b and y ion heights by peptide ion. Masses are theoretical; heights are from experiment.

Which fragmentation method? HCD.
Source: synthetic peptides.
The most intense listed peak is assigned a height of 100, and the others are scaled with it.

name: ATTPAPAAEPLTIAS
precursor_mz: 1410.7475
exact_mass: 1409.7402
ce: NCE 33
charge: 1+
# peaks
(173.092 3) b2,
(177.087 7) y2,
(274.140 6) b3,
(290.171 4) y3,
(371.193 14) b4,
(391.219 13) y4,
(442.230 25) b5,
(539.282 8) b6,
(601.356 100) y6,
(610.320 19) b7,
(681.357 15) b8,
(730.398 6) y7,
(801.435 3) y8,
(810.399 28) b9,
(907.452 2) b10,
(969.525 18) y10,
(1020.536 3) b11,
(1121.584 4) b12,
(1137.615 7) y12

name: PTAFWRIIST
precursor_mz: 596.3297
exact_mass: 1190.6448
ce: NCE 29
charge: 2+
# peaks
(120.066 14) y1,
(199.108 71) b2,
(207.098 34) y2,
(270.145 31) b3,
(320.182 2) y3,
(380.200 24) b6++,
(417.213 13) b4,
(433.266 1) y4,
(436.742 55) b7++,
(461.761 2) y7++,
(493.285 40) b8++,
(536.801 24) b9++,
(547.803 1) y9++,
(589.367 18) y5,
(603.293 2) b5,
(759.394 8) b6,
(775.446 44) y6,
(872.478 19) b7,
(922.515 49) y7,
(985.562 21) b8,
(993.552 100) y8,
(1072.594 5) b9,
(1094.599 65) y9

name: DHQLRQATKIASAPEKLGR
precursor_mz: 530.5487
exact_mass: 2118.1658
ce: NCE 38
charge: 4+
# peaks
(175.119 57) y1,
(232.140 16) y2,
(237.163 5) y4++,
(253.093 70) b2,
(325.672 3) b5++,
(345.224 50) y3,
(350.211 92) y6++,
(381.152 17) b3,
(385.730 9) y7++,
(389.701 5) b6++,
(425.220 8) b7++,
(429.246 4) y8++,
(464.764 10) y9++,
(473.319 60) y4,
(475.744 13) b8++,
(494.236 4) b4,
(521.306 4) y10++,
(539.791 22) b9++,
(580.348 7) y16+++,
(585.354 13) y11++,
(592.323 4) b16+++,
(596.333 8) b10++,
(602.362 51) y5,
(623.034 11) y17+++,
(630.018 4) b17+++,
(631.852 7) b11++,
(699.415 100) y6,
(710.886 4) b13++,
(770.452 11) y7,
(849.433 7) b7,
(857.484 20) y8,
(928.521 15) y9,
(950.480 11) b8,
(1041.605 4) y10

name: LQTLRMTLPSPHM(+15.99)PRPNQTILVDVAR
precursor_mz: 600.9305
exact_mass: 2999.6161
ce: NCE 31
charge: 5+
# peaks
(175.119 24) y1,
(242.150 42) b2,
(246.156 10) y2,
(280.164 6) y5++,
(343.198 5) b3,
(345.224 56) y3,
(422.739 7) b7++,
(460.251 84) y4,
(479.281 17) b8++,
(559.320 96) y5,
(588.318 10) y15+++,
(620.668 37) y16+++,
(672.404 100) y6,
(682.030 39) y18+++,
(705.703 26) b18+++,
(739.386 66) b19+++,
(739.926 63) y13++,
(777.080 17) b20+++,
(785.488 16) y7,
(813.443 26) y14++,
(844.471 23) b7,
(930.499 12) y16++,
(957.555 27) b8,
(1022.541 10) y18++

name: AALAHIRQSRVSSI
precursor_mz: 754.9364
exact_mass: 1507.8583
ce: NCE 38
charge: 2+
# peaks
(110.071 100) imm(H),
(143.081 25) b2,
(219.134 35) y2,
(256.166 87) b3,
(327.203 21) b4,
(464.262 90) b5,
(552.823 54) b10++,
(577.346 24) b6,
(591.839 25) y10++,
(648.367 19) y6,
(689.389 47) b13++,
(776.426 46) y7

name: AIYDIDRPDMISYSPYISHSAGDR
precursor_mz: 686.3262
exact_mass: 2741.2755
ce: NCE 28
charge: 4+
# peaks
(175.119 7) y1,
(185.128 39) b2,
(321.651 4) y6++,
(347.167 2) y3,
(348.192 3) b3,
(365.167 5) y7++,
(368.181 3) y10+++,
(397.191 1) y11+++,
(418.204 3) y4,
(421.709 5) y8++,
(463.219 6) b4,
(480.557 1) y13+++,
(503.241 2) y9++,
(505.237 9) y5,
(530.259 2) b9++,
(551.767 52) y10++,
(576.303 1) b5,
(595.283 29) y11++,
(595.779 16) b10++,
(632.625 1) y17+++,
(642.295 8) y6,
(652.321 1) b11++,
(676.815 11) y12++,
(684.658 5) y18+++,
(695.837 1) b12++,
(720.331 28) y13++,
(723.001 14) y19+++,
(729.327 24) y7,
(760.695 20) y20+++,
(776.873 4) y14++,
(777.369 5) b13++,
(799.038 36) y21+++,
(799.379 40) b21+++,
(818.386 1) b22+++,
(842.393 11) y15++,
(842.411 11) y8,
(853.392 100) y22+++,
(948.433 1) y17++,
(1005.475 3) y9,
(1026.484 1) y18++,
(1059.510 2) b9,
(1102.528 16) y10,
(1119.530 4) b19++,
(1189.560 5) y11,
(1190.551 8) b10,
(1303.635 1) b11,
(1352.623 1) y12,
(1439.655 2) y13

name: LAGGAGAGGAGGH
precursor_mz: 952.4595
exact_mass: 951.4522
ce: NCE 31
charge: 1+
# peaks
(156.077 30) y1,
(213.098 15) y2,
(270.120 36) y3,
(299.171 5) b4,
(341.157 31) y4,
(370.208 5) b5,
(398.178 48) y5,
(427.230 9) b6,
(455.200 100) y6,
(498.267 8) b7,
(526.237 29) y7,
(555.289 5) b8,
(583.258 65) y8,
(612.310 11) b9,
(654.295 21) y9,
(683.347 12) b10,
(711.317 22) y10,
(740.369 8) b11,
(768.338 69) y11,
(797.390 17) b12,
(839.375 19) y12

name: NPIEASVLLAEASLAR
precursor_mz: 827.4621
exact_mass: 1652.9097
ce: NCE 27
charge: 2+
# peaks
(175.119 6) y1,
(212.103 19) b2,
(246.156 7) y2,
(325.187 59) b3,
(359.240 6) y3,
(446.272 14) y4,
(454.230 45) b4,
(517.309 19) y5,
(525.267 36) b5,
(612.299 18) b6,
(646.352 32) y6,
(665.372 3) y13++,
(711.367 11) b7,
(717.389 75) y7,
(721.914 2) y14++,
(770.441 16) y15++,
(824.451 21) b8,
(830.473 70) y8,
(937.535 11) b9,
(943.557 100) y9,
(1008.572 6) b10,
(1042.625 33) y10,
(1129.658 62) y11,
(1137.615 3) b11,
(1200.695 64) y12,
(1208.652 2) b12,
(1295.684 1) b13,
(1329.737 69) y13,
(1408.768 1) b14,
(1442.821 11) y14,
(1479.805 1) b15

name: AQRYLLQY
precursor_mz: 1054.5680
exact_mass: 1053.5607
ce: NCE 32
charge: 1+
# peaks
(200.103 51) b2,
(310.140 15) y2,
(356.204 90) b3,
(423.224 9) y3,
(519.267 28) b4,
(632.352 30) b5,
(745.436 59) b6,
(855.472 30) y6,
(873.494 100) b7,
(983.531 9) y7

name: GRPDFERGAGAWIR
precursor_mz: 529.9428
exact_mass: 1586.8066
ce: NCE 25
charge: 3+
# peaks
(175.119 27) y1,
(214.130 21) b2,
(288.203 2) y2,
(301.674 1) y5++,
(351.664 1) b6++,
(426.210 42) b4,
(429.714 19) b7++,
(443.754 19) y8++,
(458.225 1) b8++,
(474.282 3) y3,
(493.744 1) b9++,
(508.275 4) y9++,
(522.255 1) b10++,
(545.319 2) y4,
(557.773 6) b11++,
(573.278 2) b5,
(581.809 100) y10++,
(602.341 8) y5,
(639.323 3) y11++,
(650.813 23) b12++,
(673.378 2) y6,
(687.849 75) y12++,
(702.321 6) b6,
(707.355 30) b13++,
(730.399 12) y7

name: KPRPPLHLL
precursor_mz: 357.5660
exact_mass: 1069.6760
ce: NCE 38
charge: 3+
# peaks
(132.102 84) y1,
(245.186 63) y2,
(288.684 12) b5++,
(382.245 50) y3,
(382.256 50) b3,
(413.756 12) b7++,
(479.309 11) b4,
(576.362 24) b5,
(689.434 100) y6,
(689.446 100) b6

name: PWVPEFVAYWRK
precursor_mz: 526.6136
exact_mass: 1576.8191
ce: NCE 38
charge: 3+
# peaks
(147.113 41) y1,
(284.139 84) b2,
(326.682 14) y4++,
(362.200 11) y5++,
(383.208 65) b3,
(489.293 18) y3,
(598.317 17) y9++,
(609.303 24) b5,
(652.357 50) y4,
(723.394 100) y5,
(756.372 19) b6,
(822.462 38) y6,
(969.531 16) y7,
(1195.626 11) y9

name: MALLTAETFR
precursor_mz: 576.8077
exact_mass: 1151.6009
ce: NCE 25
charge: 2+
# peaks
(175.119 2) y1,
(203.085 47) b2,
(316.169 77) b3,
(322.187 2) y2,
(362.685 1) y6++,
(419.227 2) y7++,
(423.235 6) y3,
(429.253 9) b4,
(475.769 7) y8++,
(511.287 1) y9++,
(530.301 4) b5,
(552.278 13) y4,
(601.338 1) b6,
(623.315 34) y5,
(724.362 100) y6,
(730.380 1) b7,
(837.446 56) y7,
(950.531 31) y8,
(1021.568 11) y9

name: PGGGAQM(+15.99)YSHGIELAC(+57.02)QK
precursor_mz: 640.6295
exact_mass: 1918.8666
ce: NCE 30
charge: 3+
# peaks
(147.113 27) y1,
(155.081 39) b2,
(212.103 16) b3,
(269.124 13) b4,
(275.171 13) y2,
(340.162 15) b5,
(435.202 30) y3,
(468.220 14) b6,
(501.709 16) b10++,
(506.239 24) y4,
(528.269 26) y9++,
(530.219 37) b11++,
(571.785 7) y10++,
(586.761 12) b12++,
(615.255 8) b7,
(651.283 33) b13++,
(653.316 10) y11++,
(707.825 19) b14++,
(726.834 18) y12++,
(743.343 15) b15++,
(748.366 34) y6,
(790.863 15) y13++,
(826.382 7) y14++,
(854.893 12) y15++,
(861.450 13) y7,
(865.351 8) b9,
(883.403 33) y16++,
(887.388 5) b17++,
(911.914 100) y17++,
(918.471 49) y8,
(1055.530 16) y9,
(1142.562 11) y10,
(1305.626 4) y11,
(1485.679 3) b15